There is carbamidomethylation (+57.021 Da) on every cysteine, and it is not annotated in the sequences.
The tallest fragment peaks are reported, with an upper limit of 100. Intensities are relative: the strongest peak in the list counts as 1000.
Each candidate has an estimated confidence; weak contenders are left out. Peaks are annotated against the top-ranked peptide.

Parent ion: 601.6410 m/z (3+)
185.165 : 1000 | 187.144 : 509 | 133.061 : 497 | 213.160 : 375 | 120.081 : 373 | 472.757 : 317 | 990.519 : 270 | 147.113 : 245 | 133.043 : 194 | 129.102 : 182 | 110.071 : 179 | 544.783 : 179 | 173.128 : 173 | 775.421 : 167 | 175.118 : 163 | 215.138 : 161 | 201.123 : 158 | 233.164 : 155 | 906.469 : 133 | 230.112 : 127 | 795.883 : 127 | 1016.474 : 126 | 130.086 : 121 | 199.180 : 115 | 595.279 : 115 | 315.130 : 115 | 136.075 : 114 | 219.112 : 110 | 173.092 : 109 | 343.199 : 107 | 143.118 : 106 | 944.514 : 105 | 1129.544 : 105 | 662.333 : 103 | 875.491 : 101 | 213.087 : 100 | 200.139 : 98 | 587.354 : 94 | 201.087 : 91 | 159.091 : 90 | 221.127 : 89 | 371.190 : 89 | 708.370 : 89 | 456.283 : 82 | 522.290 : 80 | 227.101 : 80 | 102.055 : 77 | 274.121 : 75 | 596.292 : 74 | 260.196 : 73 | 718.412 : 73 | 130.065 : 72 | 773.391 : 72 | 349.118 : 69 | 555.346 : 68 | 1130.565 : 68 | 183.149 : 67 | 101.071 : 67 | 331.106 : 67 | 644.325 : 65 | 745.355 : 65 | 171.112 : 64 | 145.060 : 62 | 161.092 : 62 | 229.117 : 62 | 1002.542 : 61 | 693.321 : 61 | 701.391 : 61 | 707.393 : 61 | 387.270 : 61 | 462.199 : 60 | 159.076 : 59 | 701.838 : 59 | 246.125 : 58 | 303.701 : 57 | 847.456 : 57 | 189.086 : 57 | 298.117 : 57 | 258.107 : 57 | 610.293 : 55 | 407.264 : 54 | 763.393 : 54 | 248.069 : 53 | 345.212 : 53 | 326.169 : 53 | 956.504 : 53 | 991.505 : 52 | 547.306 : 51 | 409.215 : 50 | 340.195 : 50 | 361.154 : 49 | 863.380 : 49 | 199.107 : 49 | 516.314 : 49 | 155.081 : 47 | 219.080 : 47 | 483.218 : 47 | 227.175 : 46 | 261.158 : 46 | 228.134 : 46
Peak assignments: {"Imm-E": 102.055, "Imm-H": 110.071, "Imm-F": 120.081, "y1-H2O": 129.102, "y1-NH3": 130.086, "Imm-C(cam)": 133.043, "y1": 147.113, "a2": 185.165, "b2": 213.160, "y2": 260.196, "int(TSC-H2O)": 331.106, "int(TSC)": 349.118, "int(SCL)": 361.154, "y3": 407.264, "int(TSCL)": 462.199, "y4": 522.290, "y11-NH3++": 693.321, "y11++": 701.838, "y12++": 745.355, "y6": 773.391, "y13++": 795.883, "y8": 1016.474}
Plausible peptides:
* IVTSCLLNENHDFLK (high)
PTMs: only the fixed ones
Chemical formula: C79H127N21O25S
Theoretical neutral mass: 1801.9033 Da
Backbone bonds with an ion: 9 of 14
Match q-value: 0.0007
Termini: one end was not made by the enzyme
Order not shown by the fragments: I1-V2, C5-L7, N8-E9, N10-H11

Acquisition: The origin of the sample is Arabidopsis thaliana. Proteins were proteolysed with trypsin. Acquisition: HCD on LTQ.